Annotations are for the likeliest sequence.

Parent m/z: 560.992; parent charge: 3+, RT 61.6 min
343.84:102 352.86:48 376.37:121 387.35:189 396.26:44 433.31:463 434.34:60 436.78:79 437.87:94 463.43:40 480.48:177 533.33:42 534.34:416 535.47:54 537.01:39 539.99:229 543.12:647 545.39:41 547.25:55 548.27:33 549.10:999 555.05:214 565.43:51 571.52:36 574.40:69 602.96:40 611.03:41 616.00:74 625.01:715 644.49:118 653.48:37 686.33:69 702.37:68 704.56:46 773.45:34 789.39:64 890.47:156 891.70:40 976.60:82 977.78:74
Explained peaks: y1+ at 376.37, y2+ at 433.31, y3+ at 534.34, y4+ at 704.56, y4++ at 352.86, y5++ at 396.26, b4+ at 702.37, b5+ at 789.39, b6+ at 890.47, b8++ at 574.40, b9++ at 625.01, b10++ at 653.48, y5-H2O+ at 773.45, y5-H2O++ at 387.35, y6-H2O++ at 437.87, b6-H2O++ at 436.78, b7-H2O++ at 480.48, b10-H2O++ at 644.49, precursor-H2O+++ at 555.05, y2+ 13C at 434.34, y3+ 13C at 535.47
Proposed peptide: (+229.16)-IVEMSTSK(+42.01)TGK(+229.16) (0.99)
PTMs: a TMT 6/10/11-plex tag on the N-terminus, acetylation on K8 and a TMT 6/10/11-plex tag on K11; Elemental formula: C67[13C]8H131N15[15N]2O23S; Monoisotopic mass: 1679.9534 Da; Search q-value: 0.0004; Observed mass: 1679.954 Da; Residues whose order the peaks leave open: I1-M4

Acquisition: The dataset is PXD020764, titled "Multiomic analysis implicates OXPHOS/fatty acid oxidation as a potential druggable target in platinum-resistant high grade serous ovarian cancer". The biological material was derived from Homo sapiens. Paired high grade serous ovarian cancer cell lines taken from three patients before and after acquiring platinum resistance were treated with carboplatin (8 and 24 hours) or vehicle, in biological triplicate, and profiled by multiomics to find pathways linked to resistance. These runs are the acetylome of the cell lines, multiplexed as six TMT-10plex groups, each with a pooled bridge channel. Recorded for this sample: material: cells; health: high grade serous ovarian cancer; extract: acetyl-lysine peptide enrichment (acetylome); multiplexed conditions: cell line pairs (platinum-sensitive and resistant), carboplatin 8 h, 24 h or vehicle, plus bridge channel. Proteolytic enzyme: trypsin. The peptide ions were fragmented by CID; the mass spectrometer was Orbitrap Fusion. Fragments were measured at unit resolution, so match them within 0.5 m/z.